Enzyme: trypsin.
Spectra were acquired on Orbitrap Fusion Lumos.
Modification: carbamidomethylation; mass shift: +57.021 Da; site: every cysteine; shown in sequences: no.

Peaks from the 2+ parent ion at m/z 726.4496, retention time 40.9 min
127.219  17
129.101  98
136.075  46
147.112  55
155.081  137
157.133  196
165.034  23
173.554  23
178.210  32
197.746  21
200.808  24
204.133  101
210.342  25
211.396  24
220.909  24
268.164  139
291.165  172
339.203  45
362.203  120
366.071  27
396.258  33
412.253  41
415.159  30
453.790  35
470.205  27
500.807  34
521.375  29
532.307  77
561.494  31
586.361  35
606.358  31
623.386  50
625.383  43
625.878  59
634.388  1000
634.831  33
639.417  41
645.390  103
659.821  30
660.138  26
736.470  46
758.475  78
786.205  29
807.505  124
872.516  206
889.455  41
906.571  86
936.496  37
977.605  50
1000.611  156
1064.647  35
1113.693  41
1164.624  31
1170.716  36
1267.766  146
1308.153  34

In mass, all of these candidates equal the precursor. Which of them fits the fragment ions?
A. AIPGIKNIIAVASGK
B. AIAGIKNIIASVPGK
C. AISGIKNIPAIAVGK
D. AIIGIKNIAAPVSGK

A.

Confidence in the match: 0.99
Fragment ions:
147.112 y(1)
204.133 y(2)
291.165 y(3)
362.203 y(4)
532.307 y(6)
645.390 y(7)
758.475 y(8)
872.516 y(9)
1000.611 y(10)
500.807 y(10)++
1113.693 y(11)
1170.716 y(12)
1267.766 y(13)
634.388 y(13)++
339.203 b(4)
807.505 b(8)
129.101 y(1)-H2O
625.383 y(13)-H2O++
625.878 y(13)-NH3++
157.133 a(2)
155.081 int. PG
268.164 int. IPG
396.258 int. PGIK
412.253 int. NIIA
623.386 int. PGIKNI